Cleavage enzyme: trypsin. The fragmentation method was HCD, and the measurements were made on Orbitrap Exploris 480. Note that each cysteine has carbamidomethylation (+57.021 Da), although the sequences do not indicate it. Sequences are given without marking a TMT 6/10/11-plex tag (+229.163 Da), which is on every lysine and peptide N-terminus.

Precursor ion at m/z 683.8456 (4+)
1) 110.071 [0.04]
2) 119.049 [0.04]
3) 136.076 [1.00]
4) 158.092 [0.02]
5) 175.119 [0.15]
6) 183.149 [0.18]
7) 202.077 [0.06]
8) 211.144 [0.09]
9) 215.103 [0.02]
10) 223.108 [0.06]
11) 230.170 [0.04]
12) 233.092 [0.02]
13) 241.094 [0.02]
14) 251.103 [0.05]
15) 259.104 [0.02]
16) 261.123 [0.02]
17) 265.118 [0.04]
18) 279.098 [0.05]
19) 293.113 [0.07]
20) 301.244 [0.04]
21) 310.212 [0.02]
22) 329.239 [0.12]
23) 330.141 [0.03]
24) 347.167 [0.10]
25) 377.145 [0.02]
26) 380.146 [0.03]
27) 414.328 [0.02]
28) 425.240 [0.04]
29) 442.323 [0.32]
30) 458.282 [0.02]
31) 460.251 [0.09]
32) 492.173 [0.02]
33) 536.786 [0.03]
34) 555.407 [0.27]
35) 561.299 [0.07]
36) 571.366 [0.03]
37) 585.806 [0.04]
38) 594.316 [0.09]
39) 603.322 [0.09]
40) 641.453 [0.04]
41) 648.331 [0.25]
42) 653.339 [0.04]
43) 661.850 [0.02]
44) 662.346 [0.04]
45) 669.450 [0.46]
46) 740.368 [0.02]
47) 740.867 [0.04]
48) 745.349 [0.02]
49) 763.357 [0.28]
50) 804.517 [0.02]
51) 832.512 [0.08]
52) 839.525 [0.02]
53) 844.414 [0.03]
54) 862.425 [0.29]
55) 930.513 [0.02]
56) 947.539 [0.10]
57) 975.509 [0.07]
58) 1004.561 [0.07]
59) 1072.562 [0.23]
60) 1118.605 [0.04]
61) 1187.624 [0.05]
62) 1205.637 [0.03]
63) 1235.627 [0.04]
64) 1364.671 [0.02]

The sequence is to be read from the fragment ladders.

With m/z 683.8456 and charge 4+, the precursor has a neutral mass of 2731.353 Da.

y series (read from the C-terminus; start 19.018, water plus a proton):
y1 175.119: +156.101 = R
y3 347.167: +172.048 = a gap (could be D + G, in either order)
y4 460.251: +113.084 = L/I
y5 561.299: +101.048 = T
y6 648.331: +87.032 = S
y7 763.357: +115.026 = D
y8 862.425: +99.068 = V
y9 975.509: +113.084 = L/I
y10 1072.562: +97.053 = P
y11 1235.627: +163.065 = Y
y12 1364.671: +129.044 = E
Gap between the last y ion and the whole peptide (MH+): 1367.69 = an open gap

b ladder, starting at 1.007 for a proton, read from the N-terminus:
b1 329.239: +328.232 = V with the terminal +229.16
b2 442.323: +113.084 = L/I
b3 555.407: +113.084 = L/I
b4 669.450: +114.043 = N
b5 832.512: +163.062 = Y
b6 947.539: +115.027 = D
b7 1004.561: +57.022 = G
b8 1118.605: +114.044 = N
b9 1205.637: +87.032 = S

Joining the ladders at b 1205.637 and y 1364.671: 163.06 = Y

From these steps alone: VLLNYDGNSYEYPLVDSTL[172.048]R. Mass does not tell L from I, so L stands for either.

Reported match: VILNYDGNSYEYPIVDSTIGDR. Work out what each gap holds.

172.048: GD, 172.048 by calculation
Its calculated mass is 2731.354 Da, and the precursor gives 2731.353.

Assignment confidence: firm
Marked peaks: imm. Y = 136.08; b4 = 669.45; b2 = 442.32; y8 = 862.43; y7 = 763.36; b3 = 555.41; y6 = 648.33; y10 = 1072.56; int. PI-CO = 183.15; y1 = 175.12; b1 = 329.24; y3 = 347.17; b6 = 947.54; int. PI = 211.14; y4 = 460.25; b5 = 832.51; int. YE = 293.11; y9 = 975.51; y5 = 561.30; b7 = 1004.56; int. SY-CO = 223.11; int. SY = 251.10; int. YD = 279.10; b9-H2O = 1187.62; tag ion = 230.17; y11 = 1235.63; int. YE-CO = 265.12; int. PIVD = 425.24; b8 = 1118.61; a4 = 641.45; a1 = 301.24; b9 = 1205.64; int. SYE = 380.15; y3-NH3 = 330.14; y10^2+ = 536.79; y8-H2O = 844.41; y7-H2O = 745.35; int. VD = 215.10; int. GNS-H2O = 241.09; y1-NH3 = 158.09; int. PIV = 310.21; int. SY-H2O = 233.09; b6-NH3 = 930.51; y12 = 1364.67; int. GNS = 259.10; a2 = 414.33; a5 = 804.52; int. YP = 261.12